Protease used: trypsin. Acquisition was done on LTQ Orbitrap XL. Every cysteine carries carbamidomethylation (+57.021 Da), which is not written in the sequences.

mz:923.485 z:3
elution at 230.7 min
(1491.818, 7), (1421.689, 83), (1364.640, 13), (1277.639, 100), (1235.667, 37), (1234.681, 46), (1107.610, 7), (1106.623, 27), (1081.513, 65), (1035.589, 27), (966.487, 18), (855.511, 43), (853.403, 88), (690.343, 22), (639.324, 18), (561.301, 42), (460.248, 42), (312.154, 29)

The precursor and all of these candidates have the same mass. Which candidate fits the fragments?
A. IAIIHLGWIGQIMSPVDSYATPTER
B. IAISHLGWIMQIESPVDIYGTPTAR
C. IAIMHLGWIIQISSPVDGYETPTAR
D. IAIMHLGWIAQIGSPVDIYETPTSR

D, IAIMHLGWIAQIGSPVDIYETPTSR. For the b and y ions, the match counts are 0 for A, 0 for B, 1 for C and 13 for D.

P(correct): 90%
Peaks accounted for:
* 312.154 = int(PVD)
* 460.248 = y4
* 561.301 = y5
* 639.324 = y11^2+
* 690.343 = y6
* 853.403 = y7
* 966.487 = y8
* 1035.589 = b9
* 1081.513 = y9
* 1106.623 = b10
* 1234.681 = b11
* 1277.639 = y11
* 1421.689 = y13
* 1491.818 = b14